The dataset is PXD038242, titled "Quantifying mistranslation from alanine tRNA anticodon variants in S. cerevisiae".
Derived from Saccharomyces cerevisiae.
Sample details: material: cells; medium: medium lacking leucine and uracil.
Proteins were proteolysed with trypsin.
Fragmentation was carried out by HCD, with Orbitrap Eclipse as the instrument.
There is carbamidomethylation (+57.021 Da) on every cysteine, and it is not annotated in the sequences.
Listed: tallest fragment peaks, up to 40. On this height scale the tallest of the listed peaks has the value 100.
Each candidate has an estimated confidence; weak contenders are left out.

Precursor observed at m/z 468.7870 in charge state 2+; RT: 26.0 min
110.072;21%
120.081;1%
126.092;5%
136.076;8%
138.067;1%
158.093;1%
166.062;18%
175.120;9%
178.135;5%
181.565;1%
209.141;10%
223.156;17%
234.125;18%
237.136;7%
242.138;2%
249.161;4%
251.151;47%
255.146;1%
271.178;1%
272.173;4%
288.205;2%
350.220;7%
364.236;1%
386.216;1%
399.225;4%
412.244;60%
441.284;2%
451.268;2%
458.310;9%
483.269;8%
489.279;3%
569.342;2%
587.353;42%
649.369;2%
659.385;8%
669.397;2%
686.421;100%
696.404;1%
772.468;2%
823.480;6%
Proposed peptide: LHVEK[+42.0106]LR
Chance of being right: 99%
Chemical formula: C42H73N13O11 | Intensity explained: 80% | Source protein: Acetyl-CoA acetyltransferase (ERG10, P41338) | Order taken from the database: none
Matched peaks: y5 (686.421), y6²⁺ (412.244), b2 (251.151), y4 (587.353), imm(H) (110.072), a2 (223.156), int. HV-CO (209.141), y1 (175.120), y3 (458.310), int. HV (237.136), b3 (350.220), y6 (823.480), imm(K(ac)-NH3) (126.092), int. VEK[+42.0106] (399.225), y3-NH3 (441.284), y4-H2O (569.342), y2 (288.205), b5 (649.369), y5-NH3 (669.397), y1-NH3 (158.093), y2-NH3 (271.178)